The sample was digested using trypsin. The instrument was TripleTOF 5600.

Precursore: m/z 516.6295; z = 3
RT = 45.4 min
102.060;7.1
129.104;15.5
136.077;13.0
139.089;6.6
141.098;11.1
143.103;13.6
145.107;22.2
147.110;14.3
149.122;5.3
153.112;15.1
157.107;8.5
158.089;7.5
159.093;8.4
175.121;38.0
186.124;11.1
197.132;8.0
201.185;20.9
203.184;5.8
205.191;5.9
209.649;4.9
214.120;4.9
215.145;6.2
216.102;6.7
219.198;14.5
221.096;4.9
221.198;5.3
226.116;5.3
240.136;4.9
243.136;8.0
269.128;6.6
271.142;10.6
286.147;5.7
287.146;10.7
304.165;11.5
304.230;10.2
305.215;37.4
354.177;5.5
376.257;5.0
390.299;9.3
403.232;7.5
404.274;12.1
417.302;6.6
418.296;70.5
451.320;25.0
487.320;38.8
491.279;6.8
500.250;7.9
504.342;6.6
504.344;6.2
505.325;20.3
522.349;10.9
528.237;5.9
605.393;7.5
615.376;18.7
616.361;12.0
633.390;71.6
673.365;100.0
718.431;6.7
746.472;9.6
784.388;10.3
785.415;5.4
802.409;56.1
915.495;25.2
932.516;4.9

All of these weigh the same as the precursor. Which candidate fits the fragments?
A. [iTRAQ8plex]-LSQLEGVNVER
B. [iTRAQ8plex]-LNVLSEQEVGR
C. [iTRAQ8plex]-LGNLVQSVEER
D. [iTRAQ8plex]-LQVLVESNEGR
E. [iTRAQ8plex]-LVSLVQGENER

[iTRAQ8plex]-LSQLEGVNVER, candidate A. A count of matched b and y ions gives 10 for A, 2 for B, 3 for C, 2 for D and 3 for E.

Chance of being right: 99%
Peaks accounted for: 673.365 (y6), 633.390 (b3), 418.296 (b1), 802.409 (y7), 487.320 (b2-18), 175.121 (y1), 305.215 (cleaved tag), 915.495 (y8), 505.325 (b2), 615.376 (b3-18), 616.361 (b3-17), 304.165 (y2), 186.124 (internal-VN-28), 271.142 (internal-GVN), 784.388 (y7-18), 746.472 (b4), 390.299 (a1), 157.107 (y1-18), 243.136 (internal-LE), 500.250 (y4-17), 605.393 (a3), 403.232 (y3), 286.147 (y2-18), 214.120 (internal-VN)